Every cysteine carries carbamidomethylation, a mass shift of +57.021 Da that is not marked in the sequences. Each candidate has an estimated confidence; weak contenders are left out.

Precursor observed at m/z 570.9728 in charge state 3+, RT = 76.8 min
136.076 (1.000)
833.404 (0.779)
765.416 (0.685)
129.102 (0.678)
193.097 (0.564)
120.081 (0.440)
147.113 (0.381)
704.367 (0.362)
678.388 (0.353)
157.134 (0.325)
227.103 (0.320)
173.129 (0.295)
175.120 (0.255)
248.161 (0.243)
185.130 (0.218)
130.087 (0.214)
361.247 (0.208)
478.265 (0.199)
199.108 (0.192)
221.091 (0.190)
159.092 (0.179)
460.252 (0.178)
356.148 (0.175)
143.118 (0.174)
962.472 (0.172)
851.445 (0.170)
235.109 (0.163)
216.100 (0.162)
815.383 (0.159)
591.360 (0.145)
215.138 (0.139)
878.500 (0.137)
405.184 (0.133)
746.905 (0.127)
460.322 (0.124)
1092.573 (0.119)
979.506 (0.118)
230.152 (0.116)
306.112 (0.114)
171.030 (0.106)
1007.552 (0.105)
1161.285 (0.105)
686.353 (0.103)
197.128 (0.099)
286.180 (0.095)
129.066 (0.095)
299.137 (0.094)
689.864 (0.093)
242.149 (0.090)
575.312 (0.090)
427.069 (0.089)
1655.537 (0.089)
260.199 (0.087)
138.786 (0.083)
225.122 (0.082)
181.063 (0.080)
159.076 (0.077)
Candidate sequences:
#1 KTFTPEEISSMVLTK [high]
Theoretical neutral mass: 1709.8910 Da; Error: +3.3 ppm; Explained intensity: 56%; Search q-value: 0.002; Measured neutral mass: 1709.897 Da; Residues whose order the peaks leave open: K1-T2, F3-T4
Peak identities:
120.08 Imm-F
129.10 y1-H2O
130.09 y1-NH3
147.11 y1
197.13 int. LT-H2O
199.11 int. TP
215.14 int. LT
227.10 int. PE
230.15 b2
248.16 y2
306.11 int. SSM
356.15 int. PEE
361.25 y3
405.18 int. SSMV
460.25 b4-H2O
460.32 y4
478.27 b4
575.31 b5
591.36 y5
678.39 y6
686.35 b6-H2O
704.37 b6
765.42 y7
815.38 b7-H2O
833.40 b7
878.50 y8
1007.55 y9

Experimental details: The enzyme used for digestion was trypsin. MS/MS acquired on Q Exactive HF.